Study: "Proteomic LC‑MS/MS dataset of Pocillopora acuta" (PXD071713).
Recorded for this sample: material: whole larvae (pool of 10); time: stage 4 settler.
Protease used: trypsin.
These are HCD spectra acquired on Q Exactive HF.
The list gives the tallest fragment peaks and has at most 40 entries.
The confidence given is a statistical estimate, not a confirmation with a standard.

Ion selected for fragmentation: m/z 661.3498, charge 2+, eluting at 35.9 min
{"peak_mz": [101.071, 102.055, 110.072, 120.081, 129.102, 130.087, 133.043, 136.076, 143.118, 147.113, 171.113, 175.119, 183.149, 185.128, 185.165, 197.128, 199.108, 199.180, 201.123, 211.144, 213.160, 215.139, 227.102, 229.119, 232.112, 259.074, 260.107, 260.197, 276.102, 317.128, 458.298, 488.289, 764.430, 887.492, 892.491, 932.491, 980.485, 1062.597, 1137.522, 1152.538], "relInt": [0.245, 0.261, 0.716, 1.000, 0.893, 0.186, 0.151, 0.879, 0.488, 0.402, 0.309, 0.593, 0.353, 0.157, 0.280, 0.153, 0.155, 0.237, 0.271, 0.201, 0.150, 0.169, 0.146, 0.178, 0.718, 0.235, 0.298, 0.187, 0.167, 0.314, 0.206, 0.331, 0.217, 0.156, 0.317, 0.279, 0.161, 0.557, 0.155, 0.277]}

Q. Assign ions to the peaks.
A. immonium Q (101.071); immonium E (102.055); a1 (133.043); immonium Y (136.076); y1 (175.119); a2 (232.112); b2 (260.107); b3 (317.128); y4 (488.289); y6 (764.430); y7 (892.491); y9 (1062.597)

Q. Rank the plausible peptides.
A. C(cam)VGIQYIEAIR, 0.99

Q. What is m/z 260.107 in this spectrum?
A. Peak m/z 260.107 -> b2: the first 2 residues (CV), charge 1+.

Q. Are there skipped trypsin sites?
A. No.

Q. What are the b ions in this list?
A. b2 and b3.